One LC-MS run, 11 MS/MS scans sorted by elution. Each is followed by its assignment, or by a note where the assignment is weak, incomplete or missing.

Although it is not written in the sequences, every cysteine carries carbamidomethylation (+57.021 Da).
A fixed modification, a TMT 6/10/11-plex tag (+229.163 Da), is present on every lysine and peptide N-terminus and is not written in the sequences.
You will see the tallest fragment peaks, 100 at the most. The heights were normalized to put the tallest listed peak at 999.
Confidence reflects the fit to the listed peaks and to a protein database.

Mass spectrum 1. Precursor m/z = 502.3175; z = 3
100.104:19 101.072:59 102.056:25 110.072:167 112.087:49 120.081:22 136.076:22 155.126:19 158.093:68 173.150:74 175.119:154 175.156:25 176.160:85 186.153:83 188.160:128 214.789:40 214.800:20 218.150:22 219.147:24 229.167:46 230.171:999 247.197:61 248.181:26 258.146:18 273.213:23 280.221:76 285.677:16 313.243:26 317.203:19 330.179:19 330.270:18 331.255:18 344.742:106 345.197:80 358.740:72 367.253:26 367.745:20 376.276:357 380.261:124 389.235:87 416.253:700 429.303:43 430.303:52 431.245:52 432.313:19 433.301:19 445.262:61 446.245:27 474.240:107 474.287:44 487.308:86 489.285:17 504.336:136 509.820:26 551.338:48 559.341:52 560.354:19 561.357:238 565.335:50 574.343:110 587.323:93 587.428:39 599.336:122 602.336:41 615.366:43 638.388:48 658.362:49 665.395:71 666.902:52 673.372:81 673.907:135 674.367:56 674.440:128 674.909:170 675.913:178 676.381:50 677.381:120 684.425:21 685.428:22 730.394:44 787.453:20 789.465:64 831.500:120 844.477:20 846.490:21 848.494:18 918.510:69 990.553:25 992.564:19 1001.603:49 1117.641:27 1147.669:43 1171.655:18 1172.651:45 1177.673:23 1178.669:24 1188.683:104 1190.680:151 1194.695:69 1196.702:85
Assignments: 376.276 -> y1 +K | 504.336 -> y2 +Q | 561.357 -> y3 +G | 674.440 -> y4 +L | 789.465 -> y5 +D | 918.510 -> y6 +E | 587.428 -> b1 +K | 358.740 -> b2²⁺ +E | 831.500 -> b3 +D | 416.253 -> b3²⁺ | 1001.603 -> b5 +LG | 565.335 -> b6²⁺ +Q | 487.308 -> y2-NH3 | 101.072 -> imm. Q | 102.056 -> imm. E | 230.171 -> whole tag
Best candidate: KEDLGQK 99%
Formula: C58[13C]12H120N13[15N]3O19 | Monoisotopic mass: 1503.9229 Da | Backbone bonds with an ion: 6 of 6 | Order taken from the database: none

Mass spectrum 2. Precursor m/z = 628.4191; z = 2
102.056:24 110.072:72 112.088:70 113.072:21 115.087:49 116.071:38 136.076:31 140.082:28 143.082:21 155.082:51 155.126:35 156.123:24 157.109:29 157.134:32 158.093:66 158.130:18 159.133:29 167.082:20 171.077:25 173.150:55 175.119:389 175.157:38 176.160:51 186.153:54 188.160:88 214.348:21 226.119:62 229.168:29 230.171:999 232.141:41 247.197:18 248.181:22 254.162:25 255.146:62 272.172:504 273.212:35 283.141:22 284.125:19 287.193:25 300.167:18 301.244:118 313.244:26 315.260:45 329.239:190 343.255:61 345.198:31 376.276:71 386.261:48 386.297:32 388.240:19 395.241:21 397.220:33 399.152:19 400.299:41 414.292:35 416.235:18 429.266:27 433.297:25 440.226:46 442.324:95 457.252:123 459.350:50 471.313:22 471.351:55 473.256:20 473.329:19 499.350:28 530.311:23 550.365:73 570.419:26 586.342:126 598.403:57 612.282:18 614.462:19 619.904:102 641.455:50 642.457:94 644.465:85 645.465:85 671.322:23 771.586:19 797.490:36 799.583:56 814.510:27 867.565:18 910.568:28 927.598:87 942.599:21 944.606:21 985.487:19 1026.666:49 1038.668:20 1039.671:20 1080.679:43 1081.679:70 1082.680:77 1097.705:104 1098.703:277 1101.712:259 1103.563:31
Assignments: 175.119 -> y1 +R | 232.141 -> y2 +G | 457.252 -> y4 +PQ | 814.510 -> y5 +K | 927.598 -> y6 +L | 329.239 -> b1 +V | 442.324 -> b2 +L | 799.583 -> b3 +K | 157.109 -> y1-H2O | 158.093 -> y1-NH3 | 440.226 -> y4-NH3 | 797.490 -> y5-NH3 | 910.568 -> y6-NH3 | 301.244 -> a1 | 771.586 -> a3 | 619.904 -> p-NH3²⁺ | 283.141 -> int. PQG | 112.088 -> imm. R-NH3 | 230.171 -> whole tag
Best candidate: VLKPQGR 90%
Formula: C51[13C]8H104N14[15N]2O13 | Monoisotopic mass: 1254.8178 Da | Backbone bonds with an ion: 5 of 6 | Order taken from the database: P4-Q5

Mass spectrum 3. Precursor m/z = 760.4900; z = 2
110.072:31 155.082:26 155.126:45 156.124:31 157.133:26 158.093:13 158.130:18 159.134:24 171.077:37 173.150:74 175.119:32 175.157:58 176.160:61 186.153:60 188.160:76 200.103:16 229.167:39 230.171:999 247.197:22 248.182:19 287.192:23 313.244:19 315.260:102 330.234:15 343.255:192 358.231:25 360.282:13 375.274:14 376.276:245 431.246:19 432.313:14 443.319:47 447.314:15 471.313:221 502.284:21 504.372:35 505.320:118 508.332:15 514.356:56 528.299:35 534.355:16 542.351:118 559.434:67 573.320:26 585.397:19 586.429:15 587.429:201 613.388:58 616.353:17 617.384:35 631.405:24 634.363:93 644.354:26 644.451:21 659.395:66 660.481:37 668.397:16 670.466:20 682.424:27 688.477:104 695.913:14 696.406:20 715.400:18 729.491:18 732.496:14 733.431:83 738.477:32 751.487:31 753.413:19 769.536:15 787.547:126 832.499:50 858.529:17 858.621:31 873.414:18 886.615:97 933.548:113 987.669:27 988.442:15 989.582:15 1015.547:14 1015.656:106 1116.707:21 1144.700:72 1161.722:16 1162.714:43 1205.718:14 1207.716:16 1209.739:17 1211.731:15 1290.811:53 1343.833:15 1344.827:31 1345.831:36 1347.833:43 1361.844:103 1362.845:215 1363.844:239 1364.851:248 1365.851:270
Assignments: 376.276 -> y1 +K | 505.320 -> y2 +E | 634.363 -> y3 +E | 733.431 -> y4 +V | 832.499 -> y5 +V | 933.548 -> y6 +T | 587.429 -> b1 +K | 688.477 -> b2 +T | 787.547 -> b3 +V | 886.615 -> b4 +V | 1015.656 -> b5 +E | 508.332 -> b5²⁺ | 1144.700 -> b6 +E | 616.353 -> y3-H2O | 670.466 -> b2-H2O | 769.536 -> b3-H2O | 559.434 -> a1 | 660.481 -> a2 | 858.621 -> a4 | 987.669 -> a5 | 1116.707 -> a6 | 751.487 -> p-H2O²⁺ | 230.171 -> whole tag
Best candidate: KTVVEEK 99%
Formula: C60[13C]12H125N12[15N]3O19 | Monoisotopic mass: 1518.9590 Da | Backbone bonds with an ion: 6 of 6 | Order taken from the database: none

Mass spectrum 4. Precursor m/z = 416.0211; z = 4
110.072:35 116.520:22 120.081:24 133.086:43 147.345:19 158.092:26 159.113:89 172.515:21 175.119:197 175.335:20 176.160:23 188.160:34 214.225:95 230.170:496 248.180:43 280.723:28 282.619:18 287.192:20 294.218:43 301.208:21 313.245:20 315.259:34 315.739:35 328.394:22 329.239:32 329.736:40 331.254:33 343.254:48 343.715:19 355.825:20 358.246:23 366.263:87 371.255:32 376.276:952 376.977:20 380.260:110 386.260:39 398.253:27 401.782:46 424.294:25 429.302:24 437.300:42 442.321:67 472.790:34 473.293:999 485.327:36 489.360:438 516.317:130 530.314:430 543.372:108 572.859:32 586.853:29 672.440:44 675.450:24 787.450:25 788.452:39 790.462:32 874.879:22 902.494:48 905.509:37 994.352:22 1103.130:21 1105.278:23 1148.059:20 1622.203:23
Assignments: 376.276 -> y1 +K | 489.360 -> y2 +I | 294.218 -> b1²⁺ +K | 329.736 -> b2²⁺ +A | 380.260 -> b3²⁺ +T | 473.293 -> b5²⁺ +AD | 530.314 -> b6²⁺ +N | 586.853 -> b7²⁺ +L | 371.255 -> b3-H2O²⁺ | 230.170 -> whole tag
Best candidate: KATADNLIK 99%
Formula: C66[13C]12H136N15[15N]3O20 | Monoisotopic mass: 1660.0492 Da | Backbone bonds with an ion: 7 of 8 | Order taken from the database: A4-D5

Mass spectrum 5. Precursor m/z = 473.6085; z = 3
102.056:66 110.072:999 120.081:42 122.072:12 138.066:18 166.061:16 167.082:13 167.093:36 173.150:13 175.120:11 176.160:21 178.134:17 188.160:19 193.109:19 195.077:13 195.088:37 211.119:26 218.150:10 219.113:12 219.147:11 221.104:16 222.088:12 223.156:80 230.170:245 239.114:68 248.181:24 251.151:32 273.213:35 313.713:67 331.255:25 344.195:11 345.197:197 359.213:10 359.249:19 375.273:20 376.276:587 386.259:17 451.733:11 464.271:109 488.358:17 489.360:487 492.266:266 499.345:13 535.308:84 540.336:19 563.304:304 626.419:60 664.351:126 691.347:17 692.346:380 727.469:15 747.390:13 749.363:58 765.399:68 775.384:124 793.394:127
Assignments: 376.276 -> y1 +K | 489.360 -> y2 +I | 626.419 -> y3 +H | 313.713 -> y3²⁺ | 727.469 -> y4 +T | 345.197 -> b1 +D | 492.266 -> b2 +F | 563.304 -> b3 +A | 692.346 -> b4 +E | 793.394 -> b5 +T | 359.249 -> y1-NH3 | 775.384 -> b5-H2O | 535.308 -> a3 | 664.351 -> a4 | 765.399 -> a5 | 211.119 -> int. TH-CO | 219.113 -> int. FA | 221.104 -> int. TH-H2O | 223.156 -> int. HI-CO | 239.114 -> int. TH | 251.151 -> int. HI | 102.056 -> imm. E | 110.072 -> imm. H | 120.081 -> imm. F | 230.170 -> whole tag
Best candidate: DFAETHIK 99%
Formula: C59[13C]8H105N13[15N]2O18 | Monoisotopic mass: 1417.7971 Da | Backbone bonds with an ion: 7 of 7 | Order taken from the database: none

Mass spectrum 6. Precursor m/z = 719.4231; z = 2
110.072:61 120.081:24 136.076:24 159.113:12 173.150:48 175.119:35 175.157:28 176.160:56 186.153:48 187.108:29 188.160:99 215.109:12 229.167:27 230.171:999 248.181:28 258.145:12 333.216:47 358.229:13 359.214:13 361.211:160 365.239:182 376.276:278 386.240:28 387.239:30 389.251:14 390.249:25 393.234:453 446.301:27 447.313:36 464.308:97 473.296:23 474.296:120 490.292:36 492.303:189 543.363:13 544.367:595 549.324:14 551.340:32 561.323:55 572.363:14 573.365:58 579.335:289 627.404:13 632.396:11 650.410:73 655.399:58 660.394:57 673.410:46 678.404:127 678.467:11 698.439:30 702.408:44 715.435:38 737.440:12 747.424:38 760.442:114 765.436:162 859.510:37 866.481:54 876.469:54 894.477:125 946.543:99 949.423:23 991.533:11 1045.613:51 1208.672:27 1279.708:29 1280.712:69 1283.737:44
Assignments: 376.276 -> y1 +K | 447.313 -> y2 +A | 544.367 -> y3 +P | 673.410 -> y4 +E | 760.442 -> y5 +S | 859.510 -> y6 +V | 946.543 -> y7 +S | 1045.613 -> y8 +V | 393.234 -> b1 +Y | 492.303 -> b2 +V | 579.335 -> b3 +S | 678.404 -> b4 +V | 765.436 -> b5 +S | 894.477 -> b6 +E | 991.533 -> b7 +P | 655.399 -> y4-H2O | 474.296 -> b2-H2O | 561.323 -> b3-H2O | 660.394 -> b4-H2O | 747.424 -> b5-H2O | 876.469 -> b6-H2O | 365.239 -> a1 | 464.308 -> a2 | 551.340 -> a3 | 650.410 -> a4 | 737.440 -> a5 | 866.481 -> a6 | 159.113 -> int. VS-CO | 187.108 -> int. VS | 136.076 -> imm. Y | 230.171 -> whole tag
Best candidate: YVSVSEPAK 99%
Formula: C60[13C]8H110N12[15N]2O19 | Monoisotopic mass: 1436.8281 Da | Backbone bonds with an ion: 8 of 8 | Order taken from the database: none

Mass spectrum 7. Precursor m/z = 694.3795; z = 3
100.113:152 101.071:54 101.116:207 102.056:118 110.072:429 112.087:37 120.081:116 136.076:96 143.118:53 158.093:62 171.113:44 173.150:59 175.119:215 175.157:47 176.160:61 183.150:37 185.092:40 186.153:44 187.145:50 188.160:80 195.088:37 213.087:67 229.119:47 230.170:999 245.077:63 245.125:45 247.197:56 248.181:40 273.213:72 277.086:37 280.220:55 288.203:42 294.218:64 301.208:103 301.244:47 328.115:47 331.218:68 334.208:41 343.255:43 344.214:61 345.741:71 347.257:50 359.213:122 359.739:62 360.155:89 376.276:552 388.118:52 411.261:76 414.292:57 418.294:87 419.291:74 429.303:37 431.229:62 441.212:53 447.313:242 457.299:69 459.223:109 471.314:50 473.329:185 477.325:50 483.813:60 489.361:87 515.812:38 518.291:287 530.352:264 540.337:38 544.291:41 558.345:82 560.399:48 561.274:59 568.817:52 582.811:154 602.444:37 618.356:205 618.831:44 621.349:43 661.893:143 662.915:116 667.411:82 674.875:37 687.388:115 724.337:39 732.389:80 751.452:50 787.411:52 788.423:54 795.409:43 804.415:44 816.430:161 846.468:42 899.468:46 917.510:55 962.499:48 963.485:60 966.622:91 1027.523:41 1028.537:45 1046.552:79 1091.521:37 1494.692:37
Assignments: 175.119 -> y1 +R | 618.356 -> y6 | 846.468 -> y8 +LD | 917.510 -> y9 +A | 1046.552 -> y10 +E | 1494.692 -> y14 | 294.218 -> b1²⁺ +K | 359.739 -> b2²⁺ +M | 518.291 -> b5²⁺ +MAD | 582.811 -> b6²⁺ +E | 674.875 -> b8²⁺ +AL | 732.389 -> b9²⁺ +D | 804.415 -> b11²⁺ +SG | 158.093 -> y1-NH3 | 245.125 -> y2-NH3 | 1028.537 -> y10-H2O | 795.409 -> b11-H2O²⁺ | 102.056 -> imm. E | 112.087 -> imm. R-NH3 | 230.170 -> whole tag
Best candidate: KMMADEALDSGLVSR 99%
Formula: C82[13C]8H155N21[15N]2O28S2 | Monoisotopic mass: 2080.1062 Da | Backbone bonds with an ion: 9 of 14 | Order taken from the database: M3-D5, S10-G11, L12-S14

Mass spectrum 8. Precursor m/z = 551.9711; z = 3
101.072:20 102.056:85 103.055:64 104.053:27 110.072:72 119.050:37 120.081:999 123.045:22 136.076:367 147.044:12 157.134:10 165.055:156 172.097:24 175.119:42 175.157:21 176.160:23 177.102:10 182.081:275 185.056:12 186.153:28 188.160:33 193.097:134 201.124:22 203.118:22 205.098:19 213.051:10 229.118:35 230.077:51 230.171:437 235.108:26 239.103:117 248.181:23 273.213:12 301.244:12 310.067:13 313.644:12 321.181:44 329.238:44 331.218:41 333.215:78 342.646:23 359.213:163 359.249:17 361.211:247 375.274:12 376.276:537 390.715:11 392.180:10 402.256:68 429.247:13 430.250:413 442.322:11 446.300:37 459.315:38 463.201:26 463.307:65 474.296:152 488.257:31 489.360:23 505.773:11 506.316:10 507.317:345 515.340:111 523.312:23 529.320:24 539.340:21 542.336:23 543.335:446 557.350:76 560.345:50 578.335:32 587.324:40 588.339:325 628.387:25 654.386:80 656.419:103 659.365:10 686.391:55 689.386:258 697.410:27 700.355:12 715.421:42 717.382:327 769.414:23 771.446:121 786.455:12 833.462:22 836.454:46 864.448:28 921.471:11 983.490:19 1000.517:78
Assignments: 376.276 -> y1 +K | 507.317 -> y2 +M | 654.386 -> y3 +F | 769.414 -> y4 +D | 359.213 -> b1 +E | 430.250 -> b2 +A | 543.335 -> b3 +I | 656.419 -> b4 +L | 771.446 -> b5 +D | 1000.517 -> b7 +ND | 359.249 -> y1-NH3 | 983.490 -> b7-NH3 | 331.218 -> a1 | 402.256 -> a2 | 515.340 -> a3 | 201.124 -> int. LD-CO | 229.118 -> int. LD | 230.077 -> int. DN | 102.056 -> imm. E | 104.053 -> imm. M | 120.081 -> imm. F | 230.171 -> whole tag
Best candidate: EAILDNDFMK 99%
Formula: C68[13C]8H122N14[15N]2O22S | Monoisotopic mass: 1652.8849 Da | Backbone bonds with an ion: 9 of 9 | Order taken from the database: none

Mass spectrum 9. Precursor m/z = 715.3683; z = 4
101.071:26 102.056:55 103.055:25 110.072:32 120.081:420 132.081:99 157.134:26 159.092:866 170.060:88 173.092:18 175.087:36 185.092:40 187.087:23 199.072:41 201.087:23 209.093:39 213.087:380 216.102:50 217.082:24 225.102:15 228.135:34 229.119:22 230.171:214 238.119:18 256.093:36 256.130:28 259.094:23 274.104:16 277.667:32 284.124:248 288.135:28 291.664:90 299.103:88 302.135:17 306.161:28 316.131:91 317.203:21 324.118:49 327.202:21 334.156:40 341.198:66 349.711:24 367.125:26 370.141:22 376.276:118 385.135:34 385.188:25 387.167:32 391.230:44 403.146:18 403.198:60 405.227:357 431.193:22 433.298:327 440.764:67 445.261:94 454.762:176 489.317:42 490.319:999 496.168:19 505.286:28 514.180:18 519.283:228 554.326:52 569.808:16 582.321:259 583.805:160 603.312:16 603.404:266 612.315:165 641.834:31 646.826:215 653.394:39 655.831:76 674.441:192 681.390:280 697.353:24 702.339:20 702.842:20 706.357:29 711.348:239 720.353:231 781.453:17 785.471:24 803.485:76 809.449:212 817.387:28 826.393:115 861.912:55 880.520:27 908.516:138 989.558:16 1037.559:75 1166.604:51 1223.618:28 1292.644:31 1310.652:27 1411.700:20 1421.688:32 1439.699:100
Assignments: 376.276 -> y1 +K | 433.298 -> y2 +G | 490.319 -> y3 +G | 603.404 -> y4 +L | 674.441 -> y5 +A | 803.485 -> y6 +E | 989.558 -> y7 +W | 317.203 -> b1 +S | 445.261 -> b2 +Q | 582.321 -> b3 +H | 291.664 -> b3²⁺ | 681.390 -> b4 +V | 341.198 -> b4²⁺ | 809.449 -> b5 +Q | 405.227 -> b5²⁺ | 908.516 -> b6 +V | 454.762 -> b6²⁺ | 1037.559 -> b7 +E | 519.283 -> b7²⁺ | 1166.604 -> b8 +E | 583.805 -> b8²⁺ | 1223.618 -> b9 +G | 612.315 -> b9²⁺ | 1310.652 -> b10 +S | 655.831 -> b10²⁺ | 1439.699 -> b11 +E | 720.353 -> b11²⁺ | 826.393 -> b13²⁺ +PD | 861.912 -> b14²⁺ +A | 785.471 -> y6-H2O | 603.312 -> b9-H2O²⁺ | 1292.644 -> b10-H2O | 646.826 -> b10-H2O²⁺ | 1421.688 -> b11-H2O | 711.348 -> b11-H2O²⁺ | 817.387 -> b13-H2O²⁺ | 554.326 -> a3 | 653.394 -> a4 | 781.453 -> a5 | 880.520 -> a6 | 1411.700 -> a11 | 173.092 -> int. EA-CO | 185.092 -> int. PD-CO | 199.072 -> int. SE-H2O | 201.087 -> int. EA | 213.087 -> int. PD | 217.082 -> int. SE | 228.135 -> int. VQ | 229.119 -> int. VE | 256.093 -> int. EGS-H2O | 259.094 -> int. EE | 274.104 -> int. EGS | 284.124 -> int. PDA | 288.135 -> int. WE-CO | 306.161 -> int. FW-CO | 316.131 -> int. WE | 327.202 -> int. VQV | 334.156 -> int. FW | 387.167 -> int. WEA | 403.146 -> int. EEGS | 431.193 -> int. PDAF | 101.071 -> imm. Q | 102.056 -> imm. E | 110.072 -> imm. H | 120.081 -> imm. F | 159.092 -> imm. W | 230.171 -> whole tag
Best candidate: SQHVQVEEGSEPDAFWEALGGK 99%
Formula: C121[13C]8H194N30[15N]2O41 | Monoisotopic mass: 2857.4288 Da | Backbone bonds with an ion: 20 of 21 | Order taken from the database: P12-D13

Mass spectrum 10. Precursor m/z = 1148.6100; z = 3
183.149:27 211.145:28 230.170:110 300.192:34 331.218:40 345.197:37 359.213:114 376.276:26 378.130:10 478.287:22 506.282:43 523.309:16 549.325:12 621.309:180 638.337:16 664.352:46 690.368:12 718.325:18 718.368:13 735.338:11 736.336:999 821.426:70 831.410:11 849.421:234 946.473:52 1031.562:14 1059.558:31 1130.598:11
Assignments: 376.276 -> y1 +K | 345.197 -> b1 +D | 718.368 -> b4 +PFE | 690.368 -> a4 | 230.170 -> whole tag
Best candidate: DPFEPPDAPDKPIVEDVTSNSM[+15.9949]LVK 60% / something unlisted 40%

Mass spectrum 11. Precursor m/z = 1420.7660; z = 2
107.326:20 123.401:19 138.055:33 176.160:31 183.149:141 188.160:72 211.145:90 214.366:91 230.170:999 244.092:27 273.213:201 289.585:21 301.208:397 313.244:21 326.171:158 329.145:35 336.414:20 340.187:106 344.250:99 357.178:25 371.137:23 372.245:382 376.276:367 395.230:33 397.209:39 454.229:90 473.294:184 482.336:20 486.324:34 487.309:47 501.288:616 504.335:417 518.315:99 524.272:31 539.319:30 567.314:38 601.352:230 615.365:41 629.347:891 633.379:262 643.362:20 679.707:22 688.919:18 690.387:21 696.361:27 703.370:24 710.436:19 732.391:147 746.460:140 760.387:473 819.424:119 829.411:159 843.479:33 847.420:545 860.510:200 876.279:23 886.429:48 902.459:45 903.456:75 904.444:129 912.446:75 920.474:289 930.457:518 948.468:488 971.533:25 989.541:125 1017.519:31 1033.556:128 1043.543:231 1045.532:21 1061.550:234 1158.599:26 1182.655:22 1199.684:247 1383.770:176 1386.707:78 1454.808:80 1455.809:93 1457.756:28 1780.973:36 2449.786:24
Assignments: 376.276 -> y1 +K | 504.335 -> y2 +Q | 633.379 -> y3 +E | 746.460 -> y4 +L | 860.510 -> y5 +N | 989.541 -> y6 +E | 1199.684 -> y8 +PL | 1383.770 -> y10 +PS | 1454.808 -> y11 +A | 301.208 -> b1 +A | 372.245 -> b2 +A | 501.288 -> b3 +E | 629.347 -> b4 +Q | 760.387 -> b5 +M | 847.420 -> b6 +S | 948.468 -> b7 +T | 1061.550 -> b8 +L | 1158.599 -> b9 +P | 1386.707 -> b11 +ID | 1457.756 -> b12 +A | 486.324 -> y2-H2O | 487.309 -> y2-NH3 | 615.365 -> y3-H2O | 843.479 -> y5-NH3 | 971.533 -> y6-H2O | 1182.655 -> y8-NH3 | 829.411 -> b6-H2O | 930.457 -> b7-H2O | 1043.543 -> b8-H2O | 273.213 -> a1 | 344.250 -> a2 | 473.294 -> a3 | 601.352 -> a4 | 732.391 -> a5 | 819.424 -> a6 | 920.474 -> a7 | 1033.556 -> a8 | 183.149 -> int. LP-CO | 211.145 -> int. LP | 244.092 -> int. EN | 326.171 -> int. PID | 329.145 -> int. AEQ | 340.187 -> int. PLE | 357.178 -> int. LEN | 395.230 -> int. PSPL | 397.209 -> int. PIDA | 454.229 -> int. PLEN | 524.272 -> int. PSPLE | 567.314 -> int. PLENL | 696.361 -> int. PLENLE | 230.170 -> whole tag | 1455.809 -> y11 13C
Best candidate: AAEQMSTLPIDAPSPLENLEQK 99%
Formula: C118[13C]8H208N28[15N]2O41S | Monoisotopic mass: 2839.5043 Da | Backbone bonds with an ion: 18 of 21 | Order taken from the database: I10-D11, P13-S14, P15-L16

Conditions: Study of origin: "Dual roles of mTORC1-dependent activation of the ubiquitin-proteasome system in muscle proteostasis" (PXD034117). This one is from Mus musculus. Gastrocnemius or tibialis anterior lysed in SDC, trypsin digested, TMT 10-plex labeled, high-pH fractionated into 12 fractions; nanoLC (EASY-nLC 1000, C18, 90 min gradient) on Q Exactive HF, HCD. Conditions of this sample: material: skeletal muscle. Digestion: trypsin. Instrument for these spectra: Q Exactive HF.